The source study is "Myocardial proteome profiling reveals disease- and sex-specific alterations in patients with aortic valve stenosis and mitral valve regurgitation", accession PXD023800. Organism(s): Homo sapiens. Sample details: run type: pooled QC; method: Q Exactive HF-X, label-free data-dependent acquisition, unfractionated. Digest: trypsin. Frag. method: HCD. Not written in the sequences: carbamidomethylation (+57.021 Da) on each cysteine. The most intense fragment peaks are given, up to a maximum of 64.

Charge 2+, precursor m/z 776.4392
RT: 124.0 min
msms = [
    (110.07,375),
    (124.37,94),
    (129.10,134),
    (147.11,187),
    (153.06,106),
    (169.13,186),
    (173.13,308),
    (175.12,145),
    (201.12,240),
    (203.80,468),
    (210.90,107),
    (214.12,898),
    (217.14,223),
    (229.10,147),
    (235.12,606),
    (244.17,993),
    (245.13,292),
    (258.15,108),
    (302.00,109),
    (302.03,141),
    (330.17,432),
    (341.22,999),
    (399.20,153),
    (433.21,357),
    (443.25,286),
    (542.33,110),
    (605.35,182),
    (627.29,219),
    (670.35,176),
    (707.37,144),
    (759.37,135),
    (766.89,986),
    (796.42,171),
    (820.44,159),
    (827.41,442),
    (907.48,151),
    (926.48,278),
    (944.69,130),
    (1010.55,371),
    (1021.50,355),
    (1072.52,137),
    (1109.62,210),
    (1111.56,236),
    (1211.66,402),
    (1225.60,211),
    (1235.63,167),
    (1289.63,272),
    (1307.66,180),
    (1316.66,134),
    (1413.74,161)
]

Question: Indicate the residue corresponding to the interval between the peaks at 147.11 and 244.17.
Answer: Between the peaks lies a gap of 97.06, matching proline (P), for which the residue mass is 97.05.

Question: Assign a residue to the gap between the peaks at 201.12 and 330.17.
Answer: Gap 129.05: glutamate (E), residue mass 129.04.

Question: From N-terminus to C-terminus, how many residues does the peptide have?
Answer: Peptide length = 14 residues.

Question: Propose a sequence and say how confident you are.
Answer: SIEIVTLDKPDPPK
Assignment confidence: 0.99

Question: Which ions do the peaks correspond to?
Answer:
  129.10 y1-18
  147.11 y1
  173.13 a2
  201.12 b2
  244.17 y2
  330.17 b3
  341.22 y3
  443.25 b4
  542.33 b5
  796.42 y7
  1010.55 y9
  1109.62 y10
  1211.66 b11

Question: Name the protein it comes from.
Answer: Titin (TTN, Q8WZ42), residues 24241 to 24254.

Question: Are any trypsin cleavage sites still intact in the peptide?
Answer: No.

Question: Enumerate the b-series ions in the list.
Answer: b2, b3, b4, b5 and b11.

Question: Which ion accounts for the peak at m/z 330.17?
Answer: m/z 330.17, ion b3, the first 3 residues (SIE), charge 1+.